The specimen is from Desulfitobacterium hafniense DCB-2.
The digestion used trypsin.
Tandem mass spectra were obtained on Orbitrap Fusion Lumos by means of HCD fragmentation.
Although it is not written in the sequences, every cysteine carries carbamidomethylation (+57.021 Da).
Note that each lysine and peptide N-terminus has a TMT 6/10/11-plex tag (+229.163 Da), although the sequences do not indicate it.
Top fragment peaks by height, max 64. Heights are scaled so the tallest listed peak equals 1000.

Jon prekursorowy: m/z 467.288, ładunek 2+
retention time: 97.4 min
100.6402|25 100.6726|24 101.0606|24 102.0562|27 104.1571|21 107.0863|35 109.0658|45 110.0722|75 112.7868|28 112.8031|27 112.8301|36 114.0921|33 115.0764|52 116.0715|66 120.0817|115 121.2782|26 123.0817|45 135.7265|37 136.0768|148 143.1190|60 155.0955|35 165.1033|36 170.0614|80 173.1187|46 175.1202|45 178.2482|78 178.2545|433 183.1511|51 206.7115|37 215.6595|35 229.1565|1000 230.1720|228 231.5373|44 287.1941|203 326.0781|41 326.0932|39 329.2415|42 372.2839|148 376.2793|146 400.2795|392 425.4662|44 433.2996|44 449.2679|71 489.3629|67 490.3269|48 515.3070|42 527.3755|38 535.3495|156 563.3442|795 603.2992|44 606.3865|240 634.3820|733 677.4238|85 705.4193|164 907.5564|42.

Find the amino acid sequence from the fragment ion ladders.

The neutral mass of the precursor (m/z 467.288, 2+) is 932.561 Da.

b series, read from the N-terminus, beginning at a proton (1.007):
b1 287.1941: +286.1868 = G with the terminal +229.16
b2 400.2795: +113.0854 = L/I
b3 563.3442: +163.0647 = Y
b4 634.3820: +71.0378 = A
b5 705.4193: +71.0373 = A
Interval from the last b ion to the full peptide (MH+ less H2O): 210.14 = a gap (could be L/I + P, in either order)

These singly charged ions give only part of the sequence: GLYAA<gap 210.14>. Any L could be I.

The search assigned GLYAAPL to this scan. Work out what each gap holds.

210.14 Da is PL, whose residues add up to 210.137.
Whole peptide: calculated 932.553 Da, measured 932.561.

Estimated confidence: 0.85
Ions assigned: 229.1565 (y2 +PL) | 287.1941 (b1 +G) | 400.2795 (b2 +L) | 563.3442 (b3 +Y) | 634.3820 (b4 +A) | 705.4193 (b5 +A) | 114.0921 (y1-H2O) | 372.2839 (a2) | 535.3495 (a3) | 606.3865 (a4) | 677.4238 (a5) | 136.0768 (Imm-Y) | 230.1720 (tag ion)